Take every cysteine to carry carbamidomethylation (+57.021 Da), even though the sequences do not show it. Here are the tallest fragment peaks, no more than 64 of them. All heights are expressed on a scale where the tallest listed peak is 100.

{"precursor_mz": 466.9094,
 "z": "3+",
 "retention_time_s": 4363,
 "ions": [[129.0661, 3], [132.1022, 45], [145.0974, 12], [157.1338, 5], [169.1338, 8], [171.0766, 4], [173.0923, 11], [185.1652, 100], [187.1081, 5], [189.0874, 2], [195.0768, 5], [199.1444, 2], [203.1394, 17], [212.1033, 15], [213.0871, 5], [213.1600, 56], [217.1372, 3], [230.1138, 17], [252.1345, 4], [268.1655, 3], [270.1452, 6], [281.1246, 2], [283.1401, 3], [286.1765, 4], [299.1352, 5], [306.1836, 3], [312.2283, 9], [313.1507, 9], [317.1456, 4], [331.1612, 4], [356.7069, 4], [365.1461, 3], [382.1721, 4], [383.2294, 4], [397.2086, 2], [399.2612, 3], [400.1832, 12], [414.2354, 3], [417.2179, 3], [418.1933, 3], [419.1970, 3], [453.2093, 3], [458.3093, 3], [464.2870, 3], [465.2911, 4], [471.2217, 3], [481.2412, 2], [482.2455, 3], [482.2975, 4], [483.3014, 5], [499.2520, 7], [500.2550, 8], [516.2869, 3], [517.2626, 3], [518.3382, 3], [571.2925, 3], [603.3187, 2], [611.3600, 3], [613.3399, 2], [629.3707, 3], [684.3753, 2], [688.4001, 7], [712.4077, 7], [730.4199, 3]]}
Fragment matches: no ion series assigned
Possible identities: unknown
Measured neutral mass: 1397.706 Da

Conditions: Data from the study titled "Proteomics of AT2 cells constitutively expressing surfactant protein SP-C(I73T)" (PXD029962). organism=Mus musculus. Experimental condition: strain: C57BL/6J; material: isolated lung alveolar type 2 cells; genotype: Sftpc I73T knock-in with Emc3 deletion in AT2 cells (I73T/CreERT;Emc3 flox/flox). Digestion: trypsin. The instrument was Q Exactive HF, and the fragmentation method was HCD.